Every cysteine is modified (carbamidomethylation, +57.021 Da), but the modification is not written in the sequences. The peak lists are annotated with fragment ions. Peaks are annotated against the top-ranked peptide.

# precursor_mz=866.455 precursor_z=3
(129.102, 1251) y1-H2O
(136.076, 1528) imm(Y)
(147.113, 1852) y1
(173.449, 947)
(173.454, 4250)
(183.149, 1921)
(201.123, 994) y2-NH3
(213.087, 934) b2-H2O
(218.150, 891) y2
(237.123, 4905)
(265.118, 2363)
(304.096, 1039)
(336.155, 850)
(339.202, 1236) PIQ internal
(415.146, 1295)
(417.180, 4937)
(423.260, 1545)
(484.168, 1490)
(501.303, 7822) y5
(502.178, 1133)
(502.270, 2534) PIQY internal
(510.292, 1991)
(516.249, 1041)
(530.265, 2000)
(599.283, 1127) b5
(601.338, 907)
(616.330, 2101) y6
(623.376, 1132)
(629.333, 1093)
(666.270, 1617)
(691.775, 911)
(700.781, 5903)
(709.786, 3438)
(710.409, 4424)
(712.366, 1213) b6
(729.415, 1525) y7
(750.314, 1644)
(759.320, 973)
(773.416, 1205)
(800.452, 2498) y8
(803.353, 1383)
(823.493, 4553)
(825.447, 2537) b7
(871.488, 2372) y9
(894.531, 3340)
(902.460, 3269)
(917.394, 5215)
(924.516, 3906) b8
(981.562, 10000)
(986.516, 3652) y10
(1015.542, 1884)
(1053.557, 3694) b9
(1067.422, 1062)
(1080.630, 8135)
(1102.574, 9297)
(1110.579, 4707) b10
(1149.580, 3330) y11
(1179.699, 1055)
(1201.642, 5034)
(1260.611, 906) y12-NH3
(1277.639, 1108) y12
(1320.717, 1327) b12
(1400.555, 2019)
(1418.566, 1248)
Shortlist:
#1 ETRPDLLVEGPIQYDAAIDPSVAK	99%
Theoretical neutral mass: 2596.3384 Da; Matched intensity: 33%; Cleavages seen: 16 of 23; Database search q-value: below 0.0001; Protein's organism: Sulfurospirillum multivorans; Measured neutral mass: 2596.343 Da; Order not fixed by the main ion series: E1-D5, P11-I12, P20-V22
Likely co-fragmented peptide: TYACGHINPDSDSVVSAISLSYLK (3+, m/z 866.42): b2 265.12, b3 336.16, y3 423.26, y4 510.29, y5 623.38, y6 710.41, b7 803.35, y7 823.49, y8 894.53, b8 917.39, y9 981.56, y10 1080.63, y11 1179.70, b13 1418.57

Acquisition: Organisms in this study: Sulfurospirillum multivorans and Sulfurospirillum cavolei NBRC 109482. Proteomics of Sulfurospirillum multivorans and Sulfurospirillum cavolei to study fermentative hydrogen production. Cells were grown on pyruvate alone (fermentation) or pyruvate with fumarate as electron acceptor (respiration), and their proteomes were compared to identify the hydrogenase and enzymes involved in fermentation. Conditions of this sample: material: cells; extract: crude extract, short SDS gel cleanup. Cleaved with trypsin. Acquisition details: instrument Orbitrap Fusion, fragmentation HCD.